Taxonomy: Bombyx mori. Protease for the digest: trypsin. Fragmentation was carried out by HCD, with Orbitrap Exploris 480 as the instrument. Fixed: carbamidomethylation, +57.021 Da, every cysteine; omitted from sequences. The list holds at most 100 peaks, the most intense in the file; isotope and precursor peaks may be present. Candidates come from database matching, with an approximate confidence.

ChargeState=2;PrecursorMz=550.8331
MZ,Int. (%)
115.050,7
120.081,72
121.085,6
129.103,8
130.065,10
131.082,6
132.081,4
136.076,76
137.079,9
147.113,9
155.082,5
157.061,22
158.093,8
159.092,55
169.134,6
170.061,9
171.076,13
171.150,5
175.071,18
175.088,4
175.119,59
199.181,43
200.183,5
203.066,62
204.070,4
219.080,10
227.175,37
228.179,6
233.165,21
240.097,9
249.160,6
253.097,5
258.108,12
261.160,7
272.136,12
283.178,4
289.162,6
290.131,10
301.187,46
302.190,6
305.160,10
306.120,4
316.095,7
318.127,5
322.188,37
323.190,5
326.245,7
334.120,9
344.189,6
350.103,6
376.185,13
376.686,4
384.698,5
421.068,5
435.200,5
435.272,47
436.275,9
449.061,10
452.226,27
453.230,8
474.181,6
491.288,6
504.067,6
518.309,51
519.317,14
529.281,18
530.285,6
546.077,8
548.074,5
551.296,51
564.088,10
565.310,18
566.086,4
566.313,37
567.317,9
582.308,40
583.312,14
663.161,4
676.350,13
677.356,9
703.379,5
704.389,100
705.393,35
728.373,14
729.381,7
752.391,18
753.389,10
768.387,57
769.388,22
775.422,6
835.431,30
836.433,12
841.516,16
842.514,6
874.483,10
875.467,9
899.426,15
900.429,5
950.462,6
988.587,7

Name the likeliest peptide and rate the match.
{"ILVVFPMPGK": "99%"}

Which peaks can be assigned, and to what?
- imm. F, 120.08
- imm. F+i, 121.09
- y1-H2O, 129.10
- y1, 147.11
- a2, 199.18
- a2+i, 200.18
- b2, 227.18
- b2+i, 228.18
- y3-H2O, 283.18
- y3, 301.19
- y3+i, 302.19
- b3, 326.25
- y5, 529.28
- y5+i, 530.29
- y6, 676.35
- y6+i, 677.36
- y7, 775.42
- y8, 874.48
Further peaks fit a co-eluting peptide: SDM(+15.99)WMIFR, 2+, precursor 551.25. Ions: y1 175.12, b2 203.07, y2 322.19, b3 350.10, y3 435.27, y4 566.31, y5 752.39, y6 899.43